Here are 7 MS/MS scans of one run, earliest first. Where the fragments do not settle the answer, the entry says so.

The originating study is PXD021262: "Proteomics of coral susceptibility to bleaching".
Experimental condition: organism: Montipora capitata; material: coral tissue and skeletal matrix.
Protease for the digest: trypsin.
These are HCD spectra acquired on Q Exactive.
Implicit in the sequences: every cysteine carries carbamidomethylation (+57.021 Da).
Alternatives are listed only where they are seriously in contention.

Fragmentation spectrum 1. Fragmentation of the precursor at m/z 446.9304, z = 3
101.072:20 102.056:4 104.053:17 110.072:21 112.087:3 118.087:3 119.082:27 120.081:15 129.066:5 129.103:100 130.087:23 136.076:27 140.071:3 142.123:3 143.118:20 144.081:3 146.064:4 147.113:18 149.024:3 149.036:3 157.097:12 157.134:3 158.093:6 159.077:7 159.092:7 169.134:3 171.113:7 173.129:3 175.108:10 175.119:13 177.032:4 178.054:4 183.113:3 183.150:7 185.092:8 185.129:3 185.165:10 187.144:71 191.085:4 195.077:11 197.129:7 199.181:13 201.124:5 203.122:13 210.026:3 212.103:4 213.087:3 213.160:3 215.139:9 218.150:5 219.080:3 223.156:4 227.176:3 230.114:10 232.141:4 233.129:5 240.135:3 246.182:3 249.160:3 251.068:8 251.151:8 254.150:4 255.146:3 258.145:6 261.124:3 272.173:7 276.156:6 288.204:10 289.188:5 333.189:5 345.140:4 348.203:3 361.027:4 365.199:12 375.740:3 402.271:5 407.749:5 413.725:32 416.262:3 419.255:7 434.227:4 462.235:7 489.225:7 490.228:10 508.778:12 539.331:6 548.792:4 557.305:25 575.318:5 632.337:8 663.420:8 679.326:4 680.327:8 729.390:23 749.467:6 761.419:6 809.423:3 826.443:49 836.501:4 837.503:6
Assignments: y1+ +R = 175.119, y2+ +G = 232.141, y5+ +E(me)IS = 575.318, y6+ +G = 632.337, y7+ +P = 729.390, y7++ = 365.199, y8+ +P = 826.443, y8++ = 413.725, b2+ +TL = 215.139, y1-NH3+ = 158.093, y5-H2O+ = 557.305, y8-NH3+ = 809.423, b2-H2O+ = 197.129, b3-H2O+ = 254.150, a2+ = 187.144, internal-ISG-H2O = 240.135, internal-ISG = 258.145, Imm-R-NH3 = 112.087
Best hit: TLGIKPPGE(me)ISGR
Est. probability: 55%
Other candidates: none of these - 45%
Precursor neutral mass: 1337.769 Da

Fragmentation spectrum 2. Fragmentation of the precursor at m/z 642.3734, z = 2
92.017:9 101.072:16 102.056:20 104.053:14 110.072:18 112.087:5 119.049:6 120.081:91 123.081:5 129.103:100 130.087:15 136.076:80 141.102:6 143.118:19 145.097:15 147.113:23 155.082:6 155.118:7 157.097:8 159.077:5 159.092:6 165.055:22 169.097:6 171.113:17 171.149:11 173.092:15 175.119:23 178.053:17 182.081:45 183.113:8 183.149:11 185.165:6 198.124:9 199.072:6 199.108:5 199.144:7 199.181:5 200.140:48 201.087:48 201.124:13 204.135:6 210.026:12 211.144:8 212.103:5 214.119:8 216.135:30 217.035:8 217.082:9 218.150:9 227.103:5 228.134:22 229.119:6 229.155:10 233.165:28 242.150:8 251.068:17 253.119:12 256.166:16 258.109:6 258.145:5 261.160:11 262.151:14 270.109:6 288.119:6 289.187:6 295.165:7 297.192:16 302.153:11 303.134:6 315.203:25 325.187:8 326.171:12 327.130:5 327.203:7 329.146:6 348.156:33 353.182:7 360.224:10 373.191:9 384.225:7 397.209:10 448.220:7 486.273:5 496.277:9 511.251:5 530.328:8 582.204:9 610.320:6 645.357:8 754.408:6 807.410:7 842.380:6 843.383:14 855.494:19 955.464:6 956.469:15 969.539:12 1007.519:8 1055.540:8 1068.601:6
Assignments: y1+ +K = 147.113, y2+ +A = 218.150, y3+ +A = 289.187, y4+ +A = 360.224, y6+ +AV = 530.328, y7+ +D = 645.357, y9+ +PL = 855.494, y10+ +N = 969.539, y11+ +V = 1068.601, b2+ +SK = 216.135, b3+ +V = 315.203, b7+ = 754.408, y1-H2O+ = 129.103, y1-NH3+ = 130.087, y2-H2O+ = 200.140, y2-NH3+ = 201.124, b2-H2O+ = 198.124, b2-NH3+ = 199.108, b3-H2O+ = 297.192
Best hit: SKVNPLDAVAAAK
Est. probability: 99%
Chemical formula: C56H98N16O18 | Error: +6.0 ppm | Intensity explained: 26% | Precursor neutral mass: 1282.732 Da

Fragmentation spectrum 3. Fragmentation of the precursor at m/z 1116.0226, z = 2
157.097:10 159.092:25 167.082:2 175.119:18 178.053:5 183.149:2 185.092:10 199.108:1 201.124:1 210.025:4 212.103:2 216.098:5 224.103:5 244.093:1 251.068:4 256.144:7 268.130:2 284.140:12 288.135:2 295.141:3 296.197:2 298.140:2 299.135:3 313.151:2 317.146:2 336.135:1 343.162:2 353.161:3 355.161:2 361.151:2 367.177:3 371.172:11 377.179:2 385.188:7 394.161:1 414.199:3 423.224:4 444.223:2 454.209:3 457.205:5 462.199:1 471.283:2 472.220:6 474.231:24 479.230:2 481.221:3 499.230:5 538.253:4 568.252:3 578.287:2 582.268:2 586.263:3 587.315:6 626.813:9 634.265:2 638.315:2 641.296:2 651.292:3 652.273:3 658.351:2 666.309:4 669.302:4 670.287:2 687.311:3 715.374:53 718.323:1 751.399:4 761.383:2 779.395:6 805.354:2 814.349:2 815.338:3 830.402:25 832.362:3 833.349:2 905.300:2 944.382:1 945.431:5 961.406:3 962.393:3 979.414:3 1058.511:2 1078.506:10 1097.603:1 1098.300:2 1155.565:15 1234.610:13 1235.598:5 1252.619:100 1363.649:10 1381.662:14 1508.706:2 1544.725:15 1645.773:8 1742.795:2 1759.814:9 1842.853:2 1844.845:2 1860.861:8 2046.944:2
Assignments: none made
Best hit: unassigned
Precursor neutral mass: 2230.031 Da

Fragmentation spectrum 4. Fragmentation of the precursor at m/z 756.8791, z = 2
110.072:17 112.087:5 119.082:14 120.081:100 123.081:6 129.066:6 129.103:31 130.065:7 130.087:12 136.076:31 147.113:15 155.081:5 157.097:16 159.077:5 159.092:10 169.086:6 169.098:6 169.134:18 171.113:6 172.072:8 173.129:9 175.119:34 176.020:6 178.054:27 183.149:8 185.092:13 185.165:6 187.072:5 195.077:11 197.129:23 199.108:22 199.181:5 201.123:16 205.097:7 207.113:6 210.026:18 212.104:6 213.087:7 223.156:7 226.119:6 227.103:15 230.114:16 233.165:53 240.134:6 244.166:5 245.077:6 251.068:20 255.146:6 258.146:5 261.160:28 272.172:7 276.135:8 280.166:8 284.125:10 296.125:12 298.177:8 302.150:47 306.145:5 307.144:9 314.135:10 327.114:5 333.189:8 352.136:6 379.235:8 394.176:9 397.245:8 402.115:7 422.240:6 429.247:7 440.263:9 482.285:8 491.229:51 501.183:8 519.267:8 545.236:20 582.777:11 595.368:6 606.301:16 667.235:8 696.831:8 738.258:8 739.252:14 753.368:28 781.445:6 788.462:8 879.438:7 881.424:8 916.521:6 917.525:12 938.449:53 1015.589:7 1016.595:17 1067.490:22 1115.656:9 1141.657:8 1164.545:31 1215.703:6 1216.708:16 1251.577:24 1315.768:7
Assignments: y1+ +R = 175.119, y3+ +GT = 333.189, y4+ +W = 519.267, y5+ +S = 606.301, y6+ +F = 753.368, y7+ +Q = 881.424, y8+ +G = 938.449, y9+ +E = 1067.490, y10+ +P = 1164.545, y10++ = 582.777, y11+ +S = 1251.577, b2+ +FL = 261.160, a2+ = 233.165, internal-LSP-H2O = 280.166, internal-PEG = 284.125, internal-SPE-H2O = 296.125, internal-LSP = 298.177, internal-SPE = 314.135, Imm-R-NH3 = 112.087, Imm-F = 120.081, Imm-W = 159.092
Best hit: FLSPEGQFSWGTR isolated at M+1
Est. probability: 90%
Chemical formula: C70H98N18O20 | Intensity explained: 36% | Precursor neutral mass: 1511.744 Da (M+1 peak)

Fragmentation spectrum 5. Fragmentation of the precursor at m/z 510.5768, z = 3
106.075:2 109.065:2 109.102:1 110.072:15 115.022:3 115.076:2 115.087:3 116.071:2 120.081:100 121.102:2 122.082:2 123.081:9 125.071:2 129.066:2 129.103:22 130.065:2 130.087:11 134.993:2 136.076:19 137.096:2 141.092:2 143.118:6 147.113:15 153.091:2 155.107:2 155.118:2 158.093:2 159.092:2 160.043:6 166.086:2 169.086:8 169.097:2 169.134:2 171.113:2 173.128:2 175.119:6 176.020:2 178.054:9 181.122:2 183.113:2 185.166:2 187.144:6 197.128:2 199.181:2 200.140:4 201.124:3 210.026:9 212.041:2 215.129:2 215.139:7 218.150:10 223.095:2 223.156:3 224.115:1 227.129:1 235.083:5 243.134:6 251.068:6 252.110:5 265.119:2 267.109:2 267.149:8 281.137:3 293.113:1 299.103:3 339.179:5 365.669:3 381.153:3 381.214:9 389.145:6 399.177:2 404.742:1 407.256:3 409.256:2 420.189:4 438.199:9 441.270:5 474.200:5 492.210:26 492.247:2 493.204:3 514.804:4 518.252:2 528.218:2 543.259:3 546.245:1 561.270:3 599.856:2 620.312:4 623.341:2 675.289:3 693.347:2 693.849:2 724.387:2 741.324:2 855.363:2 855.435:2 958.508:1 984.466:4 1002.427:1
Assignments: y1+ +K = 147.113, y2+ +A = 218.150, y3+ +Y = 381.214, y5+ +LE = 623.341, y6+ +T = 724.387, y7+ +M = 855.435, y8+ +E = 984.466, y9++ +H = 561.270, b4+ = 546.245, b5+ +E = 675.289, y1-H2O+ = 129.103, y1-NH3+ = 130.087, y2-H2O+ = 200.140, y2-NH3+ = 201.124, y4-H2O+ = 492.247, a2+ = 267.149, a4+ = 518.252, internal-TL-CO = 187.144, internal-TL-H2O = 197.128, internal-TL = 215.139, internal-NH-CO = 224.115, internal-LE = 243.134, internal-NH = 252.110, internal-EY-CO = 265.119, internal-HE = 267.109, internal-EY = 293.113, internal-NHE = 381.153, internal-FNH = 399.177, internal-FNHE = 528.218, Imm-H = 110.072, Imm-F = 120.081, Imm-Y = 136.076
Best hit: FFNHEMTLEYAK
Est. probability: 99%
Chemical formula: C71H100N16O20S | Error: +4.3 ppm | Intensity explained: 54% | Precursor neutral mass: 1528.709 Da

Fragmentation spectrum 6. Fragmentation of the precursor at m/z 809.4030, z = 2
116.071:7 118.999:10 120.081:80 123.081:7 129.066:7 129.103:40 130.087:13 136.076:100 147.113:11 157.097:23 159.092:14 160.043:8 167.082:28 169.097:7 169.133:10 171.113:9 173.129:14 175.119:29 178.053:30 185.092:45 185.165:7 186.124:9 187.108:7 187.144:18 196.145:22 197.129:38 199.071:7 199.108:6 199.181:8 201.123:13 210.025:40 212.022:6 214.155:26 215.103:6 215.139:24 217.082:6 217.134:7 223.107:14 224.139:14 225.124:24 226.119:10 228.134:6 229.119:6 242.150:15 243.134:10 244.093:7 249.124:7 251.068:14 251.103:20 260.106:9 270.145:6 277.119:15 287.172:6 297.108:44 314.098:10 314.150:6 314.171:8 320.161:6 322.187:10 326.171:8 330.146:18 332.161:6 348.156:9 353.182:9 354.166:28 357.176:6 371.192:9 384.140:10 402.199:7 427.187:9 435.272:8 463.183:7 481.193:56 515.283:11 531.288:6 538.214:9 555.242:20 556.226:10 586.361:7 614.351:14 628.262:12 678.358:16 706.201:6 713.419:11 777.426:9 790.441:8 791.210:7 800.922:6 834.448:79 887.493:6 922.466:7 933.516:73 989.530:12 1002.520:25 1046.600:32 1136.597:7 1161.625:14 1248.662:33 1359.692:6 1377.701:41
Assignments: y2+ +YD = 297.108, y3+ +S = 384.140, y4+ +P = 481.193, y5+ +F = 628.262, b2+ +LT = 215.139, b5+ +GKD = 515.283, b6+ +V = 614.351, b7+ +V = 713.419, b9+ +FE = 989.530, b10+ +F = 1136.597, y4-H2O+ = 463.183, b2-H2O+ = 197.129, a2+ = 187.144, a6+ = 586.361, internal-TGK = 287.172, internal-FPS-H2O = 314.150, internal-DVV = 314.171, internal-PSY-H2O = 330.146, internal-FPS = 332.161, internal-PSY = 348.156, internal-TGKD = 402.199, Imm-F = 120.081, Imm-Y = 136.076
Best hit: LTGKDVVFEFPSYD isolated at M+1
Est. probability: 99%
Chemical formula: C76H109N15O24 | Intensity explained: 30% | Precursor neutral mass: 1616.791 Da (M+1 peak)

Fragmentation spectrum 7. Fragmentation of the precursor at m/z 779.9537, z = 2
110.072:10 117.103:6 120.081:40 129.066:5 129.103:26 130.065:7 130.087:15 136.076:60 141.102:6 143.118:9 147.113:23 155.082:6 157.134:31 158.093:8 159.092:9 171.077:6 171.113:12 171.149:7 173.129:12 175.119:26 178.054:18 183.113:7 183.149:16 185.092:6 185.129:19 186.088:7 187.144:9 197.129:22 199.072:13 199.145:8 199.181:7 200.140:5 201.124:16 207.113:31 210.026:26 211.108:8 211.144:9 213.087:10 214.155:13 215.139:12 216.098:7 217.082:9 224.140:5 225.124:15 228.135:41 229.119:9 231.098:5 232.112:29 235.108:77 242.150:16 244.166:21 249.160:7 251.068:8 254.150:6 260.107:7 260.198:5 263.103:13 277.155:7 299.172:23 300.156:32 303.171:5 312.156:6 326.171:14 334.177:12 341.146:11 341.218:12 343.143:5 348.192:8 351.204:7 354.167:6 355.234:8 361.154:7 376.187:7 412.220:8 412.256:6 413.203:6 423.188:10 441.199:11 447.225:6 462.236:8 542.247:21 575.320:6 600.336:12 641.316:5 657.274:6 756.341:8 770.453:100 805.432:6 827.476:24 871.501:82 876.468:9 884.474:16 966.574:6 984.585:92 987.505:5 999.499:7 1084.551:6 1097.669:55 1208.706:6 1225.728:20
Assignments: y1+ +R = 175.119, y7+ = 770.453, y8+ +T = 871.501, y9+ +L = 984.585, y10+ +L = 1097.669, y11+ +Q = 1225.728, b2+ +YA = 235.108, b3+ +V = 334.177, b4+ +Q = 462.236, b5+ +L = 575.320, y1-NH3+ = 158.093, y9-H2O+ = 966.574, y11-NH3+ = 1208.706, a2+ = 207.113, internal-AVQ = 299.172, internal-VQL = 341.218, internal-QLL = 355.234, internal-P(ox)ANL = 412.220, internal-AVQL = 412.256, Imm-Y = 136.076
Best hit: YAVQLLTP(ox)ANLLAR
Est. probability: 70%
Other candidates: none of these - 30%
Precursor neutral mass: 1557.893 Da